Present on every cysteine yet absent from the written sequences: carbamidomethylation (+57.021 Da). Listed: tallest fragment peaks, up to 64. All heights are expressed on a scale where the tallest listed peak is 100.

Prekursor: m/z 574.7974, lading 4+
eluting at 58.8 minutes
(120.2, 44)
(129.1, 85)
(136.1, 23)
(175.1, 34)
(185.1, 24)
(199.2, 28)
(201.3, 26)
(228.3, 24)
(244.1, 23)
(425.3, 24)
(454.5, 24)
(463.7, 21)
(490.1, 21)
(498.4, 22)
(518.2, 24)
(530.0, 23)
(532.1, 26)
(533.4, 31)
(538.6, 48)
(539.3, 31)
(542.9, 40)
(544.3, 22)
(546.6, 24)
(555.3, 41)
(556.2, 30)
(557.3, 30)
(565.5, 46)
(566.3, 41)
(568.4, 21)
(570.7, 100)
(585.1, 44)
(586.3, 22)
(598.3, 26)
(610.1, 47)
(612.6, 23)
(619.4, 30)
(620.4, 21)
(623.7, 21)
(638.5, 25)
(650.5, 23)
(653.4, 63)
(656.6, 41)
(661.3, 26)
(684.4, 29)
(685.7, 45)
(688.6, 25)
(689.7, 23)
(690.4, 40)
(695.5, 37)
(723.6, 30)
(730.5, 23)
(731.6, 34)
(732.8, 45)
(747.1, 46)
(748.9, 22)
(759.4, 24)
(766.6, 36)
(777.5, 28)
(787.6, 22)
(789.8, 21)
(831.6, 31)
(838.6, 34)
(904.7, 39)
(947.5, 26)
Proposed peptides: {"KPEDDVFDKINSAALNNHLR": "firm, 99%"}
PTMs: none; Molecular formula: C99H158N30O33; Calculated mass: 2295.1608 Da; Mass error: -0.1 ppm; Bond coverage: 13 of 19; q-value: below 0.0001; Protein match: DNA topoisomerase I (TGME49_234360, S8F040); Location: 601-620; Taxon: Toxoplasma gondii; Residues whose order the peaks leave open: P2-D5, D8-I10, H18-L19
Ion assignments: {"immonium F": 120.2, "y_1": 175.1, "y_3": 425.3, "b_12^3": 463.7, "y_9^2": 498.4, "y_14^3": 538.6, "y_4": 539.3, "y_10^2": 555.3, "b_5-NH3": 568.4, "precursor-H2O^4": 570.7, "b_5": 585.1, "b_5 13C": 586.3, "y_5": 653.4, "b_6": 684.4, "y_19^3": 723.6, "b_13^2": 730.5, "y_6": 766.6, "b_7": 831.6}

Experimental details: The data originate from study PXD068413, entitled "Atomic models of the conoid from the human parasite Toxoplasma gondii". Species sampled: Toxoplasma gondii. Enzymatic digestion was performed using trypsin. The mass spectrometer was Orbitrap Eclipse. MS2 resolution: low (0.5 m/z tolerance).